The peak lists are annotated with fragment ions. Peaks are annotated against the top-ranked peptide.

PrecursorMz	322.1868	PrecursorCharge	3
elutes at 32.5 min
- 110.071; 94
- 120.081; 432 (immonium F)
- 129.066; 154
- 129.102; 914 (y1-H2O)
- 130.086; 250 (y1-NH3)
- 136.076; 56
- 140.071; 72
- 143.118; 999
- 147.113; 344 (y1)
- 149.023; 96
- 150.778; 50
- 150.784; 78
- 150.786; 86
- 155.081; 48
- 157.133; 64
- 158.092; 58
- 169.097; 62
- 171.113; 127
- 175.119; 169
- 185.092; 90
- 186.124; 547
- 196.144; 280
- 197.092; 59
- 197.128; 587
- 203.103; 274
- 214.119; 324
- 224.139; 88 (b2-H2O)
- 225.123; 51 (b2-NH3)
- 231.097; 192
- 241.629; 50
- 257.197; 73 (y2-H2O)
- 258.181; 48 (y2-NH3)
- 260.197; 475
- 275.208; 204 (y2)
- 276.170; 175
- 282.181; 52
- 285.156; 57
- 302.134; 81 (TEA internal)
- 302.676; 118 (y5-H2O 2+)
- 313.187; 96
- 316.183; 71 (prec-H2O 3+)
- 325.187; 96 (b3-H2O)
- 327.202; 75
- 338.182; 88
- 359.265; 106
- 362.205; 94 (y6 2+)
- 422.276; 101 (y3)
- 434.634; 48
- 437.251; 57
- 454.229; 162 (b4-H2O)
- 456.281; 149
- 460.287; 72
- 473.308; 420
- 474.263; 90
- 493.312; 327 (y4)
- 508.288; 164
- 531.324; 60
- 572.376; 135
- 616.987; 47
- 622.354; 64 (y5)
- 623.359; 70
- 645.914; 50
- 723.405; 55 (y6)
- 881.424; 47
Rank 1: QITEAFKK (99%)
Modified residues: none; Elemental formula: C44H73N11O13; Theoretical neutral mass: 963.5389 Da; Precursor mass error: -0.4 ppm; Matched intensity: 33%; Cleavages seen: 6 of 7; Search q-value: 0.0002; Source protein: Galactokinase (CHLRE_17g732300v5, A0A2K3CR25); Residues: 38-45; Species: Chlamydomonas reinhardtii; Precursor neutral mass: 963.539 Da; Residues whose order the peaks leave open: Q1-I2

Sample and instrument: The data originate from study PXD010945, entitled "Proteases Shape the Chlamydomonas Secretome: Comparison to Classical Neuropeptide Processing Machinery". Material from Chlamydomonas reinhardtii was analysed. The sample: material: soluble secretome of mating gametes; extract: SDS-PAGE gel slice, tryptic digest. Proteins were digested with trypsin. Spectrometer: Orbitrap Fusion.